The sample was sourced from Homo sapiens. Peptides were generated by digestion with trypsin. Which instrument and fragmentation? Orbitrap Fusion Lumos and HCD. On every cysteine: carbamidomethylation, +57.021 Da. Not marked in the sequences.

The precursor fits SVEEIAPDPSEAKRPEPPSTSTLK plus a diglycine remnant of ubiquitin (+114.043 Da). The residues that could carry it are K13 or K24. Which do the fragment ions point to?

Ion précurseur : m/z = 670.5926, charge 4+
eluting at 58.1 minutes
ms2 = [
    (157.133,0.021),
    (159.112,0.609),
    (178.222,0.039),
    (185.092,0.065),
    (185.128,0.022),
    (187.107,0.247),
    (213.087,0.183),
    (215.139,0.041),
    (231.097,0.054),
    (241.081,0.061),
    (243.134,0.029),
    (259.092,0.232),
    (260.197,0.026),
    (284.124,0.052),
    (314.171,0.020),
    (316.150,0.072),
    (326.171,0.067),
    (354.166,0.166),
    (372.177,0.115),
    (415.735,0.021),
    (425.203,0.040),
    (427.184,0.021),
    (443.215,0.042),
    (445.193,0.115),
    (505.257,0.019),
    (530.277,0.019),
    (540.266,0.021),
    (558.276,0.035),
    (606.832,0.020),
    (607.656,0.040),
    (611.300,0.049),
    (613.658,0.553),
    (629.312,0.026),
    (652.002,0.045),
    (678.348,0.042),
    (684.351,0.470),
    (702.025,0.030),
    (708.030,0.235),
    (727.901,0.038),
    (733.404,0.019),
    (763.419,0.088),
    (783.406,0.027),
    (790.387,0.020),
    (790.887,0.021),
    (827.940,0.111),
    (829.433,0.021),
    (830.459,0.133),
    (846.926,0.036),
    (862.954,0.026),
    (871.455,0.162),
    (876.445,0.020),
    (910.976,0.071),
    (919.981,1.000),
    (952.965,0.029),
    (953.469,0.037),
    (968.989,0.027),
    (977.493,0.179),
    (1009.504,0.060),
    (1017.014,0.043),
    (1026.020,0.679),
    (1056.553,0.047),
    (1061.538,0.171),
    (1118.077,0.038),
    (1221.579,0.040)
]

Compatible with y2 at 260.197, y8 at 830.459 and y10 at 1056.553: K13. Not compatible: K24. The modification is placed on K13, which gives SVEEIAPDPSEAK(gg)RPEPPSTSTLK.

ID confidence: 99%
Annotated peaks: 260.197 = y2 | 733.404 = y7 | 830.459 = y8 | 415.735 = y8++ | 1056.553 = y10 | 606.832 = y11++ | 727.901 = y12++ | 763.419 = y13++ | 827.940 = y14++ | 871.455 = y15++ | 919.981 = y16++ | 613.658 = y16+++ | 977.493 = y17++ | 652.002 = y17+++ | 1026.020 = y18++ | 684.351 = y18+++ | 1061.538 = y19++ | 708.030 = y19+++ | 1118.077 = y20++ | 187.107 = b2 | 316.150 = b3 | 445.193 = b4 | 558.276 = b5 | 629.312 = b6 | 910.976 = y16-H2O++ | 968.989 = y17-NH3++ | 1017.014 = y18-H2O++ | 427.184 = b4-H2O | 540.266 = b5-H2O | 611.300 = b6-H2O | 159.112 = a2 | 530.277 = a5 | 157.133 = int IA-CO | 185.092 = int PS | 185.128 = int IA | 213.087 = int PD | 215.139 = int TL | 231.097 = int EE-CO | 241.081 = int EE-H2O | 243.134 = int EI | 259.092 = int EE | 284.124 = int APD | 314.171 = int EIA | 354.166 = int EEI-H2O | 372.177 = int EEI | 443.215 = int EEIA | 783.406 = int PSEAK(gg)R